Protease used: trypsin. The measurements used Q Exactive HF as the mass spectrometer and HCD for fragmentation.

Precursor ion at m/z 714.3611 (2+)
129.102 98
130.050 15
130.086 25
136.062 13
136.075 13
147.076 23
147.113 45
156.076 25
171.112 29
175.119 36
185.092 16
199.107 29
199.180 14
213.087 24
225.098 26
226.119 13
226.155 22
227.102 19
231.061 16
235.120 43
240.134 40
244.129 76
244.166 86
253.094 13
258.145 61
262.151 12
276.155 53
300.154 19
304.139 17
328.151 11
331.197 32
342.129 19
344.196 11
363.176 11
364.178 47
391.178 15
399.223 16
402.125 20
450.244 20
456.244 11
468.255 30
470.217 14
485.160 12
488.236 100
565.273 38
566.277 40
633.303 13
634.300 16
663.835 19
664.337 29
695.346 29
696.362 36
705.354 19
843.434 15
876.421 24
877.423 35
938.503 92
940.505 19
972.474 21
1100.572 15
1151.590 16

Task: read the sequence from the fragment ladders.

The neutral mass calculated from the precursor m/z 714.3611 and charge 2+ is 1426.708 Da.

y ladder, read from the C-terminal end, beginning with water plus a proton (19.018):
y1 147.113: +128.095 = K
y2 244.166: +97.053 = P
y3 331.197: +87.031 = S
y4 468.255: +137.058 = H
y6 696.362: +228.107 = possibly D + L/I, or E + V, or M + P (order not shown)
y7 843.434: +147.072 = F
y8 972.474: +129.040 = E
y9 1100.572: +128.098 = K
Difference between MH+ and the last y ion: 327.14 = an unresolved gap

Reading from the N-terminal end, the b series starts at a proton (1.007):
b2 199.107: +198.100 = possibly P + T (order not shown)
b3 328.151: +129.044 = E
b4 456.244: +128.093 = K

The steps fix {198.100}EKEF{228.107}HSPK, where a mass stands for residues that they leave open.

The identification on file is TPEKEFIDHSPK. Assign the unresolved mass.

- TP: calculated 198.100, observed 198.100
- ID: calculated 228.111, observed 228.107
Peptide mass: 1426.709 Da (calculated).

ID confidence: very high, 99%
Marked peaks: 129.10 is y1-H2O+, 244.17 is y2+, 147.11 is y1+, 565.27 is y5-H2O+, 696.36 is y6+, 331.20 is y3+, 468.26 is y4+, 664.34 is y11++ isotope, 199.11 is b2+, 171.11 is a2+, 130.09 is y1-NH3+, 226.16 is y2-H2O+, 972.47 is y8+, 450.24 is y4-H2O+, 300.15 is a3+, 705.35 is p-H2O++, 663.84 is y11++, 1100.57 is y9+, 843.43 is y7+, 456.24 is b4+, 328.15 is b3+